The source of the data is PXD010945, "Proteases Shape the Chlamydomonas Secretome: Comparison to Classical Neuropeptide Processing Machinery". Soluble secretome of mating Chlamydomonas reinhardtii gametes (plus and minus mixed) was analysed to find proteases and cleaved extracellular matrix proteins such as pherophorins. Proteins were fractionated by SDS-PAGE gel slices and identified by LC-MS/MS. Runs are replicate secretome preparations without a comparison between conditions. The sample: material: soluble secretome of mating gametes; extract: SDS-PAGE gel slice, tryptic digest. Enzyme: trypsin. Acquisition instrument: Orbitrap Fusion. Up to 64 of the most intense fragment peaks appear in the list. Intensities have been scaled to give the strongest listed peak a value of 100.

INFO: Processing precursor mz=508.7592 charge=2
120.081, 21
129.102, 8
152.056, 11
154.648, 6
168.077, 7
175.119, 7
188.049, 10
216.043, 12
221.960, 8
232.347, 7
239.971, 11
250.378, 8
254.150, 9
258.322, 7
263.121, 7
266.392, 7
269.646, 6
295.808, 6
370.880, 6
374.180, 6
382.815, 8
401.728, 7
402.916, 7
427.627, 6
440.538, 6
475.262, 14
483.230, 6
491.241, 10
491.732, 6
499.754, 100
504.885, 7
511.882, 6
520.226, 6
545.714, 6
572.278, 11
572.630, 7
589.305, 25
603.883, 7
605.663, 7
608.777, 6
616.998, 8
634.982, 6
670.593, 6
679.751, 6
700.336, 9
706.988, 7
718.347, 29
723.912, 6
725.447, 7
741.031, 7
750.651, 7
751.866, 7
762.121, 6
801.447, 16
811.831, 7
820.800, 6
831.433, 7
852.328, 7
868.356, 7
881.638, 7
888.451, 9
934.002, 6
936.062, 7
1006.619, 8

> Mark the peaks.
y1 (175.119), y4 (475.262), y5 (589.305), y6 (718.347), y7 (831.433), y8 (888.451), y5-NH3 (572.278), y6-H2O (700.336), b2-H2O (168.077), p-H2O++ (499.754)

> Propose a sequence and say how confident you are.
QGLENTQAR - very strong

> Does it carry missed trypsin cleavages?
Count: 0.